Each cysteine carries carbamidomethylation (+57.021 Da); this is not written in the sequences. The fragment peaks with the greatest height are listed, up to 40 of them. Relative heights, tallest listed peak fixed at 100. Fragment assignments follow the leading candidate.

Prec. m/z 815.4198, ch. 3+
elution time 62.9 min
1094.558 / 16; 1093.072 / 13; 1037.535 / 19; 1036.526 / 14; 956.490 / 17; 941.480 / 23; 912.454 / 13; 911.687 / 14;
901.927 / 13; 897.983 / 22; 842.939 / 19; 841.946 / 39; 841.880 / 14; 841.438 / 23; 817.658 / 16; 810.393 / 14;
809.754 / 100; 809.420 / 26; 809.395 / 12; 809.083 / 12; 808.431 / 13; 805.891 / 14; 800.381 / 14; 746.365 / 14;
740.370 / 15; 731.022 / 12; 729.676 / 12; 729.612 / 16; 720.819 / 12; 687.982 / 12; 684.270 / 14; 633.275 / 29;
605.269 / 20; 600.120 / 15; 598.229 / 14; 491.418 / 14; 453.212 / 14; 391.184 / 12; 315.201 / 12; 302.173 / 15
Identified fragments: 633.275 = b5-NH3 | 746.365 = b6-NH3 | 800.381 = b14++ | 809.420 = parent-H2O+++ | 809.754 = parent-NH3+++ | 841.438 = y15++ | 841.946 = y15++ M+1 | 897.983 = y16++ | 956.490 = b8-NH3 | 1036.526 = y18++ | 1093.072 = y19++
Top candidate: QMLNYLPISSHSMPLPVFVDR
Conf.: 90%
Alternative assignments: n/a
Modified residues: none
Error: -0.7 ppm
Intensity explained: 42%
Bonds covered: 5 of 20
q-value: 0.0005
Protein's organism: Candidatus Lokiarchaeum
Observed mass: 2443.238 Da

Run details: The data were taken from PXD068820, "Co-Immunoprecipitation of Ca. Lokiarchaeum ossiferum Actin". The sample was sourced from Candidatus Lokiarchaeum ossiferum. Conditions of this sample: material: formaldehyde-crosslinked cell lysate; treatment: IgG beads (control); extract: immunoprecipitation, on-bead digest. The digestion used trypsin. Run on timsTOF HT.